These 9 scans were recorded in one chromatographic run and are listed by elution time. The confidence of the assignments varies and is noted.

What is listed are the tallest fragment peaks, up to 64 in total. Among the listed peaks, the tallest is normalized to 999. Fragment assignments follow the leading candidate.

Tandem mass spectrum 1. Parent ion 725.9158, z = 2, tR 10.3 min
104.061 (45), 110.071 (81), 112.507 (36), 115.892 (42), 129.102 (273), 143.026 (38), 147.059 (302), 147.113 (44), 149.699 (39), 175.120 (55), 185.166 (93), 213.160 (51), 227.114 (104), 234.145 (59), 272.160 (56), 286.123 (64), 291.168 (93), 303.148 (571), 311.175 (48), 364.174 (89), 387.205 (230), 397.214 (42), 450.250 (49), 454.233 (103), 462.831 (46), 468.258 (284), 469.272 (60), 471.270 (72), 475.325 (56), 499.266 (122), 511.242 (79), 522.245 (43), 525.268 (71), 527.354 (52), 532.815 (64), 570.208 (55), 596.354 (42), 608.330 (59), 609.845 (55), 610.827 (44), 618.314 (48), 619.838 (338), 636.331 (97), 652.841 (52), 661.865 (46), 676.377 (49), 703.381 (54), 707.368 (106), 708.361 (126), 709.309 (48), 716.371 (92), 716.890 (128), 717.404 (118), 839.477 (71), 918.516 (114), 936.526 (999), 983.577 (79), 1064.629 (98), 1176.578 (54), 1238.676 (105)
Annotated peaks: 147.113 is y1, 234.145 is y2, 468.258 is y4, 596.354 is y5, 839.477 is y8, 936.526 is y9, 1064.629 is y10, 532.815 is y10 2+, 1238.676 is y11, 619.838 is y11 2+, 676.377 is y12 2+, 213.160 is b2, 387.205 is b3, 983.577 is b9, 129.102 is y1-H2O, 450.250 is y4-H2O, 918.516 is y9-H2O, 610.827 is y11-H2O 2+, 185.166 is a2, 717.404 is parent-NH3 2+, 303.148 is internal C[+71.0371]K, 110.071 is immonium H
Candidates:
1. VIC[+71.0371]KPGSVKPHSK (confidence 90%)

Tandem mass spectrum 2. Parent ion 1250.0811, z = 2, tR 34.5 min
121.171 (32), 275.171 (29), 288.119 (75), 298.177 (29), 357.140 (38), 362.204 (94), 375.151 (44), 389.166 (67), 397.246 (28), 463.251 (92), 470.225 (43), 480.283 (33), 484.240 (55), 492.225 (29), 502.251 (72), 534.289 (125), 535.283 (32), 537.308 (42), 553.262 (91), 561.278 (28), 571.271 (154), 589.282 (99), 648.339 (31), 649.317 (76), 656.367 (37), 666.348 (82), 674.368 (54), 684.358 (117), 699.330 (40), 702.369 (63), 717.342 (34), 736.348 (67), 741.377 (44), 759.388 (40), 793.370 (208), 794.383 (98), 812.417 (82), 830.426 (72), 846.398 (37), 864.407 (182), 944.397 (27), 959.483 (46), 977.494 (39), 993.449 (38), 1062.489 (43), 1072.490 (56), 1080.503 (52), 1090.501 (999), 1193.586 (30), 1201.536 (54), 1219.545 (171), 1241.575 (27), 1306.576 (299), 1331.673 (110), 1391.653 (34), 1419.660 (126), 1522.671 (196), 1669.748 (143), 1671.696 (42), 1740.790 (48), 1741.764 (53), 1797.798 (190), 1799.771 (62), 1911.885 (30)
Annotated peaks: 275.171 is y2, 362.204 is y3, 463.251 is y4, 534.289 is y5, 649.317 is y6, 736.348 is y7, 793.370 is y8, 864.407 is y9, 993.449 is y10, 1090.501 is y11, 1219.545 is y12, 1306.576 is y13, 1419.660 is y14, 1522.671 is y15, 1669.748 is y16, 1740.790 is y17, 1797.798 is y18, 502.251 is b5, 589.282 is b6, 702.369 is b7, 759.388 is b8, 830.426 is b9, 977.494 is b10, 1080.503 is b11, 1193.586 is b12, 846.398 is y9-H2O, 1072.490 is y11-H2O, 1201.536 is y12-H2O, 298.177 is b3-H2O, 484.240 is b5-H2O, 571.271 is b6-H2O, 684.358 is b7-H2O, 741.377 is b8-H2O, 812.417 is b9-H2O, 959.483 is b10-H2O, 1062.489 is b11-H2O, 1391.653 is b14-H2O, 674.368 is a7, 1241.575 is parent-NH3 2+, 288.119 is internal TGE, 375.151 is internal TGES, 389.166 is internal TTGE
Candidates:
1. LTTGESIGAFCLSEPEAGSDATSQK (confidence 90%)

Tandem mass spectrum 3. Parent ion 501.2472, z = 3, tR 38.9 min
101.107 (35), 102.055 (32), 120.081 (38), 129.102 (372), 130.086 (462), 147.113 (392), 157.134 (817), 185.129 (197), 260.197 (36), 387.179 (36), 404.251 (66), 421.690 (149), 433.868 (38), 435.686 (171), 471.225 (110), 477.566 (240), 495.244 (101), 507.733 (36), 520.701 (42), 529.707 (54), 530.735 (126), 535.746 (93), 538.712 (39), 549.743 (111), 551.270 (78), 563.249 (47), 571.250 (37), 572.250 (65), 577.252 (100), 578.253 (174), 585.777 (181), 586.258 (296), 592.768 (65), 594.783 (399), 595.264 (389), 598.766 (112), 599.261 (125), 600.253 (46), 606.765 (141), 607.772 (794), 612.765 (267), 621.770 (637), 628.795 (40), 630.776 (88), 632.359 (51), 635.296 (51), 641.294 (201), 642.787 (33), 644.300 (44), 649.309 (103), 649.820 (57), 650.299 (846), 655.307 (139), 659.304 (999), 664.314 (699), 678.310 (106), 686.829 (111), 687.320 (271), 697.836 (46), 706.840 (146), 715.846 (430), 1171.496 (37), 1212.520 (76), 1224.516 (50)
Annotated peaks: 147.113 is y1, 260.197 is y2, 404.251 is y4, 551.270 is y10 2+, 594.783 is y11 2+, 659.304 is y12 2+, 715.846 is y13 2+, 477.566 is y13 3+, 185.129 is b2, 129.102 is y1-H2O, 130.086 is y1-NH3, 585.777 is y11-H2O 2+, 650.299 is y12-H2O 2+, 706.840 is y13-H2O 2+, 1224.516 is b12-H2O, 157.134 is a2, 495.244 is parent-H2O 3+, 101.107 is immonium K, 102.055 is immonium E, 120.081 is immonium F
Candidates:
1. ALESFLGNVEGSLK and a calcium ion in place of two protons (+37.947 Da), position not fixed by the fragments (confidence 90%)

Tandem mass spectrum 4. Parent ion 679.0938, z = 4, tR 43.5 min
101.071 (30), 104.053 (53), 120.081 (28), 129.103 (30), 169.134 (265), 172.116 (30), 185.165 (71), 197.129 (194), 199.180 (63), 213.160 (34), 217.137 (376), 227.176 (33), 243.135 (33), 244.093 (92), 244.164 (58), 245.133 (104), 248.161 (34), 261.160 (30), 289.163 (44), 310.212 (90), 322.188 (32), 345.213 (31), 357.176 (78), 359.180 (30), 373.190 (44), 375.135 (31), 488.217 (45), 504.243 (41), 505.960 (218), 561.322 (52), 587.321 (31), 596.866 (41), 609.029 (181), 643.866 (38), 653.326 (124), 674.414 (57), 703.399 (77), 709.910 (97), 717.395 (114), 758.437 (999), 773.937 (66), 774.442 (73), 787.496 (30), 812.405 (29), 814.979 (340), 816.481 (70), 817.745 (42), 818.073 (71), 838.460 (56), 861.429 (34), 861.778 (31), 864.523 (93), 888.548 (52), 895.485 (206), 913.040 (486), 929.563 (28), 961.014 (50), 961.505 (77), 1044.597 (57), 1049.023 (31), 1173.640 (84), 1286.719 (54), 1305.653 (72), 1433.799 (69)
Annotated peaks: 248.161 is y2, 561.322 is y5, 674.414 is y6, 787.496 is y7, 888.548 is y8, 1049.023 is y20 2+, 861.429 is y24 3+, 245.133 is b2, 373.190 is b3, 129.103 is y1-H2O, 217.137 is a2, 101.071 is immonium Q, 104.053 is immonium M
Candidates:
1. MLQMLGDSKEDADQAAVTILALETK plus a sodium ion in place of a proton (+21.982 Da), site not determined (confidence 40%)
2. other (confidence 60%)

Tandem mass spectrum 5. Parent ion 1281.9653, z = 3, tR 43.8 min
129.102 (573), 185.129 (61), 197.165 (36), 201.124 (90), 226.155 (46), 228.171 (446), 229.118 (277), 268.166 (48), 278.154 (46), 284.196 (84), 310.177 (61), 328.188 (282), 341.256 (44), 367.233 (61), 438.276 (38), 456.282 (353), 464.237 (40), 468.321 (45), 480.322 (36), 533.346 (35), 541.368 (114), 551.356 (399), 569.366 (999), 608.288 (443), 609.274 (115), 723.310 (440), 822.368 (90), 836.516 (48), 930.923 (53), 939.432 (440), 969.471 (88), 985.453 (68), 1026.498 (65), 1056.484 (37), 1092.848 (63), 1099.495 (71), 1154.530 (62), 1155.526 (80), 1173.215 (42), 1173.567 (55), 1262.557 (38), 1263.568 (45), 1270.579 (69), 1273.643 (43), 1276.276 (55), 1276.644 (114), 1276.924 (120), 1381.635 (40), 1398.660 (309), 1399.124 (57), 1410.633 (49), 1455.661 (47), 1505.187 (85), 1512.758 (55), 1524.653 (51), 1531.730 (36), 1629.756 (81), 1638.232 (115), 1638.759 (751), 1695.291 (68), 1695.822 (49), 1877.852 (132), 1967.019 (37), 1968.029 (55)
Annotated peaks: 278.154 is y2, 464.237 is y3, 608.288 is y5, 723.310 is y6, 985.453 is y8, 1099.495 is y9, 1262.557 is y10, 1524.653 is y12, 1877.852 is y15, 939.432 is y15 2+, 1638.232 is y28 2+, 229.118 is b2, 328.188 is b3, 456.282 is b4, 569.366 is b5, 836.516 is b8, 1967.019 is b18, 129.102 is y1-H2O, 930.923 is y15-NH3 2+, 1629.756 is y28-NH3 2+, 310.177 is b3-H2O, 438.276 is b4-H2O, 551.356 is b5-H2O, 201.124 is a2, 541.368 is a5, 1276.276 is parent-NH3 3+, 226.155 is internal PK, 228.171 is internal VK, 268.166 is internal IPG, 341.256 is internal VKI, 367.233 is internal PGIV, 480.322 is internal PGIVL, 1263.568 is y10 isotope, 1968.029 is b18 isotope
Candidates:
1. EVVKIPGIVLENMDTNVDPKQDFYNYVN[+0.9840]GSWMK (confidence 90%)
Formula: C173H263N41O54S2
Theoretical neutral mass: 3842.8535 Da
Bonds covered: 14 of 32

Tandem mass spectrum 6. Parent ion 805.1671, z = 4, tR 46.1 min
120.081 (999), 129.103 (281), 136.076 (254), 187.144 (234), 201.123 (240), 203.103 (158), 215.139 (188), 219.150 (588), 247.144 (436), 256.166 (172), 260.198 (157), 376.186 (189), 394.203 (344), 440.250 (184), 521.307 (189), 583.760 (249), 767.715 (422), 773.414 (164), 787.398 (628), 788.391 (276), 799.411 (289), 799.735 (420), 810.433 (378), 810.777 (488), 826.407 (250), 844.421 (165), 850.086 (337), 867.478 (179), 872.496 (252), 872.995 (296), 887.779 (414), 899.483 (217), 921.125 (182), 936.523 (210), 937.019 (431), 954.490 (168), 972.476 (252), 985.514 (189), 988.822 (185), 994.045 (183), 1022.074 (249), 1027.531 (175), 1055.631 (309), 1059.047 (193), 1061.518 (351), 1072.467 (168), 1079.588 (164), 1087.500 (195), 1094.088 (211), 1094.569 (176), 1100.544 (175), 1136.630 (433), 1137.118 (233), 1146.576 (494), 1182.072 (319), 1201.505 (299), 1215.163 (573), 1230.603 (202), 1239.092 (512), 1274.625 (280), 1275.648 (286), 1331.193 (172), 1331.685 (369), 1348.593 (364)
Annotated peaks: 260.198 is y2, 872.496 is y16 2+, 937.019 is y17 2+, 1022.074 is y19 2+, 1215.163 is y23 2+, 810.433 is y23 3+, 247.144 is b2, 376.186 is b3, 129.103 is y1-H2O, 219.150 is a2, 120.081 is immonium F, 872.995 is y16 2+ isotope
Candidates:
1. VFEENGISANNGLESLLNKLDKISN[+0.9840]GAEIK (confidence 35%)
2. VFEENGISANNGLESLLN[+0.9840]KLDKISNGAEIK (confidence 10%)
3. other (confidence 55%)

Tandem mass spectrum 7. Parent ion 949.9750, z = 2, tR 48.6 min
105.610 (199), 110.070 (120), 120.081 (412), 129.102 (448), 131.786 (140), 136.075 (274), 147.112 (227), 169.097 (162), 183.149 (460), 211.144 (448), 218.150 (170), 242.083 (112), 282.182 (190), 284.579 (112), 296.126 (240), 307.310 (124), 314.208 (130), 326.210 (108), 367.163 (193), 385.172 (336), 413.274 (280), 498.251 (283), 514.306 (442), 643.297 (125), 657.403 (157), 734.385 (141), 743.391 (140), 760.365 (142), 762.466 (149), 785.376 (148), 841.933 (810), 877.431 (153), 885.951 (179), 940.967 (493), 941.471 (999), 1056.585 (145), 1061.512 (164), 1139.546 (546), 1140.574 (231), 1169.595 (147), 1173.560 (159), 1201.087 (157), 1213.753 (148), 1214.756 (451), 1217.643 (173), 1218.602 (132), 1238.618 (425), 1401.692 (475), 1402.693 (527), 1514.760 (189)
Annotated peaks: 147.112 is y1, 218.150 is y2, 1139.546 is y10, 1238.618 is y11, 1401.692 is y12, 1514.760 is y13, 841.933 is y15 2+, 385.172 is b4, 498.251 is b5, 1402.693 is b13, 129.102 is y1-H2O, 296.126 is b3-H2O, 367.163 is b4-H2O, 643.297 is b6-H2O, 940.967 is parent-H2O 2+, 941.471 is parent-NH3 2+, 169.097 is internal PA, 282.182 is internal PAI, 314.208 is internal LLS, 136.075 is immonium Y
Candidates:
1. ESPAIYVAEELLSEQAK with a sodium ion in place of a proton (+21.982 Da); the site is not settled (confidence 90%)

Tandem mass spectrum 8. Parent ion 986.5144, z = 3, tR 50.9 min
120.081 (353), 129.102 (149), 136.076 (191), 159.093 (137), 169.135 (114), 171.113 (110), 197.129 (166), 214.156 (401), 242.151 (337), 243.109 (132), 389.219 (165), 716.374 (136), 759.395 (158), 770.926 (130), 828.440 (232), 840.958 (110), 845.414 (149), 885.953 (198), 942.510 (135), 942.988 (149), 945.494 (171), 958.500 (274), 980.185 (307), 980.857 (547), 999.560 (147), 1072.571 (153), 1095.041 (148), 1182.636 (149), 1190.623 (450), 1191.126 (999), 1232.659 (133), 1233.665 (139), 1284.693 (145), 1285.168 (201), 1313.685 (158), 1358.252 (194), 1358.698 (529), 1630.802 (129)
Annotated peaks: 716.374 is y7, 845.414 is y8, 958.500 is y9, 770.926 is y14 2+, 828.440 is y15 2+, 885.953 is y16 2+, 1191.126 is y21 2+, 1285.168 is y23 2+, 1358.698 is y24 2+, 242.151 is b2, 389.219 is b3, 1182.636 is y11-H2O, 1232.659 is y22-H2O 2+, 214.156 is a2, 980.857 is parent-NH3 3+, 171.113 is internal AV, 243.109 is internal NAG, 120.081 is immonium F, 159.093 is immonium W
Candidates:
1. QLFSTPTWLIDN[+0.9840]NILNKIENAGAVER (confidence 60%)
2. QLFSTPTWLIDNN[+0.9840]ILNKIENAGAVER (confidence 15%)
3. QLFSTPTWLIDNNILN[+0.9840]KIENAGAVER (confidence 10%)

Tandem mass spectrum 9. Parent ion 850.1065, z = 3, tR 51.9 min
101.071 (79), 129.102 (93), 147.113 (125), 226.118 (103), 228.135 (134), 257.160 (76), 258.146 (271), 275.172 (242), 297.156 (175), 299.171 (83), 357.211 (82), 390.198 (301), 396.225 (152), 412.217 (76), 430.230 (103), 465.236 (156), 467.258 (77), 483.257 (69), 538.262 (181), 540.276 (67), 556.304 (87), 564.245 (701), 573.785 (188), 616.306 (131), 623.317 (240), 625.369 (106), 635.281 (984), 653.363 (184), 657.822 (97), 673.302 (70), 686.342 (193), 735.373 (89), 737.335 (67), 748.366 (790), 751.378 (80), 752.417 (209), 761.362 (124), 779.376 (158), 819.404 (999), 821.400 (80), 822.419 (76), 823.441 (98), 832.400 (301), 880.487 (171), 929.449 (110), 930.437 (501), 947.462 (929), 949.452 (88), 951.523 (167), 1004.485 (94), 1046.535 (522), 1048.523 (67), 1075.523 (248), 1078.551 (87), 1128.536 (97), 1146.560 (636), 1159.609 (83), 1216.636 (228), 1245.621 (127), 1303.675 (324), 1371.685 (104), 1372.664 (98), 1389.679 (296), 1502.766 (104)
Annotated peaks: 147.113 is y1, 275.172 is y2, 390.198 is y3, 564.245 is y4, 635.281 is y5, 748.366 is y6, 819.404 is y7, 1046.535 is y9, 1159.609 is y10, 1216.636 is y11, 1303.675 is y12, 430.230 is b5, 616.306 is b6, 779.376 is b7, 947.462 is b9, 1004.485 is b10, 1075.523 is b11, 1146.560 is b12, 1245.621 is b13, 1389.679 is b15, 1502.766 is b16, 129.102 is y1-H2O, 257.160 is y2-H2O, 258.146 is y2-NH3, 930.437 is y8-NH3, 412.217 is b5-H2O, 761.362 is b7-H2O, 832.400 is b8-H2O, 929.449 is b9-H2O, 751.378 is a7, 226.118 is internal APG, 228.135 is internal VQ, 297.156 is internal APGA, 299.171 is internal VQA, 357.211 is internal VSGL, 396.225 is internal PGAAV, 483.257 is internal PGAAVS, 101.071 is immonium Q
Candidates:
1. LGTSAWYAPGAAVSGLVQAIAC[+71.0371]DQK (confidence 90%)

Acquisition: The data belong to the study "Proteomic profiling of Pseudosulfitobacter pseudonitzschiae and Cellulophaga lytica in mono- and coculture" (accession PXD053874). Species listed for the study: Cellulophaga lytica and Pseudosulfitobacter pseudonitzschiae. Sample details: material: cells from agar colonies; medium: RMAR agar (1.2% agar). Peptides were generated by digestion with trypsin. The instrument was Orbitrap Exploris 480, and the fragmentation method was HCD.